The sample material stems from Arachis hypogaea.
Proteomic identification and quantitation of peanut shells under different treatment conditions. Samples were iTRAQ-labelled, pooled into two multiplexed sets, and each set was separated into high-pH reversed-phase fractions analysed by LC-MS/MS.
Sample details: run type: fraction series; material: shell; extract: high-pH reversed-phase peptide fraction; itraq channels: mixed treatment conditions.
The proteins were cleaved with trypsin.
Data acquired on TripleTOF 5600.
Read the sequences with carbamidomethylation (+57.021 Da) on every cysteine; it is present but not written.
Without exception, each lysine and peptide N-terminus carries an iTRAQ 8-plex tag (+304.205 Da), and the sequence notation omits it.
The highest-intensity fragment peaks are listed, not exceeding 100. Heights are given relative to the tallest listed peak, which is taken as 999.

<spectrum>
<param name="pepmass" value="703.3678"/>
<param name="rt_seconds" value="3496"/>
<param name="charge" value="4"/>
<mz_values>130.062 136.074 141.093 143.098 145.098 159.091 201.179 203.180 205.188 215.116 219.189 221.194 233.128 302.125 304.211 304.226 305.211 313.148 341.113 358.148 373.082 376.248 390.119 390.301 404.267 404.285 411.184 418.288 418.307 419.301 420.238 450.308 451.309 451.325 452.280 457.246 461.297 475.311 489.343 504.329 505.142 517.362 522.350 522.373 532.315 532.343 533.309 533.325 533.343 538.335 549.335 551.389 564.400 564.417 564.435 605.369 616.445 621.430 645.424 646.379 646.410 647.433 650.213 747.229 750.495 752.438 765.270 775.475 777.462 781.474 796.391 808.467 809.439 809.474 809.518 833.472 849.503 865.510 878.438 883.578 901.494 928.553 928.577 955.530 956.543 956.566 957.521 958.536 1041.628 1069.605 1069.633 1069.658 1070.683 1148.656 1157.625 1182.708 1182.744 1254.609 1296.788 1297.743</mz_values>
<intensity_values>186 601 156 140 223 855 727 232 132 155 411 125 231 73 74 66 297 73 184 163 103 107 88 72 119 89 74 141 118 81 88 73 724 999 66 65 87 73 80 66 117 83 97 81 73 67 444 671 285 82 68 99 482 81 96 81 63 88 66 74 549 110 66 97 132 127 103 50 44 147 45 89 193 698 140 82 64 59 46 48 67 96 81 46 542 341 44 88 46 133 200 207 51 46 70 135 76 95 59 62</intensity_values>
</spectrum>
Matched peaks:
451.325	y1 +K
564.400	y2 +L
750.495	y3 +W
865.510	y4 +D
1254.609	y7 +CND
533.325	b2 +ID
646.410	b3 +L
809.474	b4 +Y
956.543	b5 +F
1069.633	b6 +I
1182.708	b7 +L
390.301	a1
781.474	a4
928.553	a5
1041.628	a6
136.074	immonium Y
159.091	immonium W
305.211	tag ion
Putative peptide: IDLYFILNPYCNDDWLK (confidence 0.99)
Chemical formula: C118[13C]14H196N28[15N]2O35S; Mass error: -6.7 ppm; Explained intensity: 39%; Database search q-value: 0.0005; Taxon: Arachis hypogaea; Neutral mass: 2809.442 Da; Stretches of unproven order: I1-D2, N8-Y10, C11-D13